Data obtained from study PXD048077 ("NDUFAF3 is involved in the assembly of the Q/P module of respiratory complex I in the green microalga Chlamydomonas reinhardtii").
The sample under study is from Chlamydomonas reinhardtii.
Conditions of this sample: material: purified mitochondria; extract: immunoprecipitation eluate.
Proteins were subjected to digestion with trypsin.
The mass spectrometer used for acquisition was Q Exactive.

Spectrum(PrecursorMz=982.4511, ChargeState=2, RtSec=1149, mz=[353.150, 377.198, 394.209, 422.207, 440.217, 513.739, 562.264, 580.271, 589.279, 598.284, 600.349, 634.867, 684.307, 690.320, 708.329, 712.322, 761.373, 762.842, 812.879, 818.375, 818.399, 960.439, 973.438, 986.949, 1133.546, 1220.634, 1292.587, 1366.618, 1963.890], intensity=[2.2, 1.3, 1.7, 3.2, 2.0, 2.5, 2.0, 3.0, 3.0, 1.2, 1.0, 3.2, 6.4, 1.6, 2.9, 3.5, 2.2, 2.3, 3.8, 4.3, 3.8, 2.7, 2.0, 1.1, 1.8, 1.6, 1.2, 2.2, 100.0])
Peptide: (pyro)-QQTVGTPDQHAGATPDMAR [good, 90%]
Formula: C80H126N26O30S; Calculated mass: 1962.8854 Da; Precursor mass error: +1.1 ppm; Matched intensity: 77%; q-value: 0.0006; Protein: Uncharacterized protein (CHLRE_09g401150v5, A0A2K3DCT0); Protein positions: 117-135; Measured neutral mass: 1962.888 Da
Assigned peaks: 1963.890 = precursor | 818.375 = y8 | 422.207 = b4-H2O | 580.271 = b6-H2O | 589.279 = y5 | 513.739 = y10²⁺ | 762.842 = y15²⁺ | 761.373 = y7 | 1366.618 = y13 | 973.438 = precursor-H2O²⁺ | 440.217 = b4 | 690.320 = y6 | 377.198 = y3 | 598.284 = b6